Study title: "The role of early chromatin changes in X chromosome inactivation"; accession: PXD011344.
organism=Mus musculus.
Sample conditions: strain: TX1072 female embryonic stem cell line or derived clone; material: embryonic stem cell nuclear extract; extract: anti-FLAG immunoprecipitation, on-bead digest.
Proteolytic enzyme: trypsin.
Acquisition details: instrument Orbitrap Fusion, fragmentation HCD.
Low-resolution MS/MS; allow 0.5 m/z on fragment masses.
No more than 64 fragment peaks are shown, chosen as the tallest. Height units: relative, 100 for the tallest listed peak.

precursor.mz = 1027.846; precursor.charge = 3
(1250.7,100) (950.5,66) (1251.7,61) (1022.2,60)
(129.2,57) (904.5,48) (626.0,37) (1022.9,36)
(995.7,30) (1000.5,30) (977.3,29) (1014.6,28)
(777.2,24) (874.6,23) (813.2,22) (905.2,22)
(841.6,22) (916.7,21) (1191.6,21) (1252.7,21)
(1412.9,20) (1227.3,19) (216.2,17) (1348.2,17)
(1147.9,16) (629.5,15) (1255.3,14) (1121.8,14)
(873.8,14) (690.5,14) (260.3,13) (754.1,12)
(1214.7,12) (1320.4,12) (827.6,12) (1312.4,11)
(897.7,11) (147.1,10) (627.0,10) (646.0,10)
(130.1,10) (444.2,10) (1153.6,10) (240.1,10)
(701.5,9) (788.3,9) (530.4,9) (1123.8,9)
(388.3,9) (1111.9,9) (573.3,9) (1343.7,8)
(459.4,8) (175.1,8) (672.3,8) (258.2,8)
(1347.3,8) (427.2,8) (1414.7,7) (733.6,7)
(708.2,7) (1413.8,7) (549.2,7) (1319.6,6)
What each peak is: 147.1 is y(1) +K, 260.3 is y(2) +L, 388.3 is y(3) +Q, 459.4 is y(4) +A, 530.4 is y(5) +A, 629.5 is y(6) +V, 841.6 is y(8) +PD, 549.2 is y(11)++ +PSA, 1153.6 is y(12) +G, 1250.7 is y(13) +P, 626.0 is y(13)++, 733.6 is y(15)++ +SK, 777.2 is y(16)++ +S, 1147.9 is y(23)++, 1191.6 is y(24)++ +S, 1255.3 is y(25)++ +Q, 1319.6 is y(26)++ +E, 1412.9 is y(28)++ +GE, 258.2 is b(2) +KE, 444.2 is b(4) +GE, 573.3 is b(5) +E, 701.5 is b(6) +Q, 788.3 is b(7) +S, 1014.6 is b(9) +LL, 1214.7 is b(11) +AE, 1343.7 is b(12) +E, 672.3 is b(12)++, 1414.7 is b(13) +A, 708.2 is b(13)++, 916.7 is b(17)++, 1227.3 is b(24)++, 1312.4 is b(26)++ +VA, 129.2 is y(1)-H2O, 240.1 is b(2)-H2O, 427.2 is b(4)-NH3, 1022.2 is precursor-H2O+++, 1251.7 is y(13) isotope
Best match: KEGEEQSLLAEEADSSKPGPSAPDVAAQLK - 99%
Modified residues: none | Elemental formula: C130H213N35O51 | Share of listed intensity explained: 58% | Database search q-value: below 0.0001 | From protein: E3 ubiquitin-protein ligase UBR5 (Ubr5, Q80TP3) | Residues: 2114-2143 | Observed mass: 3080.516 Da | Order not fixed by the main ion series: K1-E2, G3-E4, A10-E11, S16-K17, P20-A22, P23-D24